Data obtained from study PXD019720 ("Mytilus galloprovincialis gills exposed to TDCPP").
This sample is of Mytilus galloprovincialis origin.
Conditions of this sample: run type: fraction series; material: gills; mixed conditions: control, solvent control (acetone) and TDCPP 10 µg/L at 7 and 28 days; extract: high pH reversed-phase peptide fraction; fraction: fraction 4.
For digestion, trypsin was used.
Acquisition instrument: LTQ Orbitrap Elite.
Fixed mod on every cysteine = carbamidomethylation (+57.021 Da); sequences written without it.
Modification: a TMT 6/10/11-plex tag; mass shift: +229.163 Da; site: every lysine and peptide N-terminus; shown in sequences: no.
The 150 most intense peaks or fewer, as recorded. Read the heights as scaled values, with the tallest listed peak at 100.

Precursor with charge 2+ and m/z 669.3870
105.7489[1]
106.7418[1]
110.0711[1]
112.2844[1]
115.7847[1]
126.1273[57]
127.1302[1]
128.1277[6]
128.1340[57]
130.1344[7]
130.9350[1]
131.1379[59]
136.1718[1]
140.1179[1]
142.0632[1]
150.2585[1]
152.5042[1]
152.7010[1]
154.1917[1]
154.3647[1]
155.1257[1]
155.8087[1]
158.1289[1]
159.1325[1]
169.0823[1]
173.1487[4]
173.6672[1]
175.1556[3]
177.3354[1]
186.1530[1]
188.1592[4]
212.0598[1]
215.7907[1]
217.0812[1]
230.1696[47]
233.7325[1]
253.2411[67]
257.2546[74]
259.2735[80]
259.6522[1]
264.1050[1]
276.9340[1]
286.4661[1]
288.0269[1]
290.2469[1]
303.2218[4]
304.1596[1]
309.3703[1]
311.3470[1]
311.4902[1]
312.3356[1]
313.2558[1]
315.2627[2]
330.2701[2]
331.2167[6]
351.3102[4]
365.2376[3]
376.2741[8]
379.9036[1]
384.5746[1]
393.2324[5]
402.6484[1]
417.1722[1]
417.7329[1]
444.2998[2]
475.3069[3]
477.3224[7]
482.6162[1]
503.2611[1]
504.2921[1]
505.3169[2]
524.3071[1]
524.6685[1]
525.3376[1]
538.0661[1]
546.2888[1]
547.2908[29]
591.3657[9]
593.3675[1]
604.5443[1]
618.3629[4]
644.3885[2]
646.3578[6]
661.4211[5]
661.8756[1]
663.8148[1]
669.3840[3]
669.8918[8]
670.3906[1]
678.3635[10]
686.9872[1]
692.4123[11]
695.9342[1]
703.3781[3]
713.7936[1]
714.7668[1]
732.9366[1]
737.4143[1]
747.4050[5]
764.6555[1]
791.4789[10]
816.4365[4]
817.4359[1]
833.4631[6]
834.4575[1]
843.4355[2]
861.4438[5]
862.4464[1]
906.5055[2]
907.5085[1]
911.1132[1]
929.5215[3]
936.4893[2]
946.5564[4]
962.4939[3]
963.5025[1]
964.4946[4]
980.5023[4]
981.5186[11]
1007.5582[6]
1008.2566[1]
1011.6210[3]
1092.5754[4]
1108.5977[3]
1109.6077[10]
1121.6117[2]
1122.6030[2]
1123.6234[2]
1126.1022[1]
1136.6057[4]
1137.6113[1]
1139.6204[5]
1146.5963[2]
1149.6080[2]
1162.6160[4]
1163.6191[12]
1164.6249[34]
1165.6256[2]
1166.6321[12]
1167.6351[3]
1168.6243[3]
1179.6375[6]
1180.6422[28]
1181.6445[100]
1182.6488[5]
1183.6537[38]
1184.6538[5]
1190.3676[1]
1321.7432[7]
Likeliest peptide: TTDVTNTK, probability 90%
Matched intensity: 35% | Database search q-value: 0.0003 | Taxon: Mytilus galloprovincialis
Peak assignments: reporter 131.1379, reporter 126.1273, reporter 128.1340, cleaved tag 230.1696, b3+ 547.2908, y4+ 692.4123, y5+ 791.4789, y3+ 591.3657, y1+ 376.2741, reporter 130.1344, y2+ 477.3224, y7+ 1007.5582, b4+ 646.3578, reporter 128.1277, b1+ 331.2167, b5+ 747.4050, b6+ 861.4438, a4+ 618.3629, a1+ 303.2218, prec++ 669.3840, b7+ 962.4939, y6+ 906.5055, b6-H2O+ 843.4355, b6+ M+1 862.4464, y6+ M+1 907.5085, b7+ M+1 963.5025, reporter 127.1302